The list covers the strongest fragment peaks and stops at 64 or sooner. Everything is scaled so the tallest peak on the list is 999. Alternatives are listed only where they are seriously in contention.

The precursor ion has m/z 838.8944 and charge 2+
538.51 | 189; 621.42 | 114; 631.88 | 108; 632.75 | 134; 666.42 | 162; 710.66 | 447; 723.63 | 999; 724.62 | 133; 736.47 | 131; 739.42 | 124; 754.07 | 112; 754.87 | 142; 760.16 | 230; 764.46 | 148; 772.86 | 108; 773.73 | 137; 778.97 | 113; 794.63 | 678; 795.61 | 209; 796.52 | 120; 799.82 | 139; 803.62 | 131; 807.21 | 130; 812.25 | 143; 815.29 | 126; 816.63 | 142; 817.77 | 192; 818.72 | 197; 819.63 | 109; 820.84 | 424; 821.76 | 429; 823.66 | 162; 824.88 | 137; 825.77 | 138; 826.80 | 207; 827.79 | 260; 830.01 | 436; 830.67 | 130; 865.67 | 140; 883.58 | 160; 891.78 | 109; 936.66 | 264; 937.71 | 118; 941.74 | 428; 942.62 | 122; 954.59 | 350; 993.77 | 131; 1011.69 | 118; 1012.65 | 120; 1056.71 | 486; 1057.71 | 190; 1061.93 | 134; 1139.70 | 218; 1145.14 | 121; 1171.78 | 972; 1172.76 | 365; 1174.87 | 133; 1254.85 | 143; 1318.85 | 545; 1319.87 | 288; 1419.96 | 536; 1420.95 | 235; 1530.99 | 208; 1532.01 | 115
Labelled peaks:
y4 538.51
y6 +GQ 723.63
y7 +A 794.63
y8 +F 941.74
y9 +D 1056.71
y10 +D 1171.78
y11 +F 1318.85
y12 +T 1419.96
y12²⁺ 710.66
y13²⁺ +V 760.16
b6 621.42
b7 +D 736.47
b8 +F 883.58
b9 +A 954.59
b10 +G 1011.69
b11 +Q 1139.70
b12 +D 1254.85
b14 +YI 1530.99
b8-H2O 865.67
b9-H2O 936.66
parent-H2O²⁺ 830.01
y6 13C 724.62
y7 13C 795.61
b9-H2O 13C 937.71
y8 13C 942.62
y9 13C 1057.71
y10 13C 1172.76
y11 13C 1319.87
y12 13C 1420.95
b14 13C 1532.01
Best candidate: TGVTFDDFAGQDYIK
P(correct): 99%
Mods: none
Elemental formula: C76H109N17O26
Precursor mass error: +0.8 ppm
Matched intensity: 64%
Bonds covered: 12 of 14
Precursor neutral mass: 1675.774 Da
Stretches of unproven order: T1-G2, Y13-I14

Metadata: Sample organism: Selaginella moellendorffii. Experimental condition: run type: fraction series; material: green tissue; extract: native protein extract, size exclusion chromatography; fraction: SEC fraction 04. Proteins were cut into peptides with trypsin. Mass spectrometer used: Orbitrap Fusion Lumos. Fragments were measured at unit resolution, so match them within 0.5 m/z.